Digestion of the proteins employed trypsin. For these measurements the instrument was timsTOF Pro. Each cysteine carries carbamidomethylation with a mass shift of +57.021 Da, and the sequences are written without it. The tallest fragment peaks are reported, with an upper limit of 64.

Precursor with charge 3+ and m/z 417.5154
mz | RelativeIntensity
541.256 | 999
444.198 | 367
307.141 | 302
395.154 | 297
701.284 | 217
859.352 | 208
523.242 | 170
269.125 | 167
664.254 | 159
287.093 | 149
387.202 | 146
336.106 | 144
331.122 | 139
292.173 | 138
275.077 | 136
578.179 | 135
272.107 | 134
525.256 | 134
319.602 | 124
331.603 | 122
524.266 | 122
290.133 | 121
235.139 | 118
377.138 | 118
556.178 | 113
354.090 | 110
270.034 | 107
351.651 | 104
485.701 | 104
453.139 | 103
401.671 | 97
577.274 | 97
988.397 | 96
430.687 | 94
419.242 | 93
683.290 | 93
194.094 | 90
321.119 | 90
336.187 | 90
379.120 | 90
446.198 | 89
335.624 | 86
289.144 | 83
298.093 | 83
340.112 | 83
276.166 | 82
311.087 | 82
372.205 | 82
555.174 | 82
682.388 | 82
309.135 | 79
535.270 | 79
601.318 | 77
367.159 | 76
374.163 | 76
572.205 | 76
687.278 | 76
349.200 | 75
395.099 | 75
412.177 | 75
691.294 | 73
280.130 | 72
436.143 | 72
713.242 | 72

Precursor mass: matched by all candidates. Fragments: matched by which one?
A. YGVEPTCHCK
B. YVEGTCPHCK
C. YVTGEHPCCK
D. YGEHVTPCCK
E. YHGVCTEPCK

B, peptide YVEGTCPHCK.

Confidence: 99%
Peak annotations: 235.139: a2, 307.141: y2, 401.671: y6^2, 444.198: y3, 485.701: y8-H2O^2, 523.242: y4-H2O, 541.256: y4, 701.284: y5, 859.352: y7, 988.397: y8